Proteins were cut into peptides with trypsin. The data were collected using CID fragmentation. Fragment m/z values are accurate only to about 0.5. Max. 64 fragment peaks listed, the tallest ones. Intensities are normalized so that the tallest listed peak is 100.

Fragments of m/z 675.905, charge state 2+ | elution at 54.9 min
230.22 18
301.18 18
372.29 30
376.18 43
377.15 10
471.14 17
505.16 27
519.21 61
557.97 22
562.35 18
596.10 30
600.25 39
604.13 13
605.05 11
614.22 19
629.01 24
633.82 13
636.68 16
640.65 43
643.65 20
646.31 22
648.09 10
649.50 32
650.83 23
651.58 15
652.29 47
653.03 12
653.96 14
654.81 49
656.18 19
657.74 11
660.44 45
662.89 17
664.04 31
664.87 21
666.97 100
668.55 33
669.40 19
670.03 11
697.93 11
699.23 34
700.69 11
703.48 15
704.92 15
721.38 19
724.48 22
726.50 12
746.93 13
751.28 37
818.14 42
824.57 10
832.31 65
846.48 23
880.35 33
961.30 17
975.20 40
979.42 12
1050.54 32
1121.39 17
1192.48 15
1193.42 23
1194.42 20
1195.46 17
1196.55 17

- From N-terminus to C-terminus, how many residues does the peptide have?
  8 amino acid residues.

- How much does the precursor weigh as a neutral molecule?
  The expression (m/z − 1.00728) × 2 evaluates to 1349.795 Da.

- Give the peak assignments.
  - y1+ +K[+229.1629], 376.18
- y2+ +E, 505.16
- y3+ +F, 652.29
- y4+ +V, 751.28
- y5+ +E, 880.35
- y6+ +V, 979.42
- y7+ +A, 1050.54
- b1+ +[+229.1629]-A, 301.18
- b2+ +A, 372.29
- b3+ +V, 471.14
- b4+ +E, 600.25
- b5+ +V, 699.23
- b6+ +F, 846.48
- b7+ +E, 975.20
- precursor-H2O++, 666.97
- y1+ M+1, 377.15

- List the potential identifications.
  [+229.1629]-AAVEVFEK[+229.1629]
Confidence in the match: almost certain

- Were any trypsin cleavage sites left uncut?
  None were missed.

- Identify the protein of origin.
  HAUS augmin-like complex subunit 7 (Haus7, Q8BKT8), residues 26 to 33.

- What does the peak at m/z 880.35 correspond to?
  Ion: y5+. m/z: 880.35. Corresponds to the last 5 residues (EVFEK), charge 1+.

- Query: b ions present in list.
  b1, b2, b3, b4, b5, b6 and b7.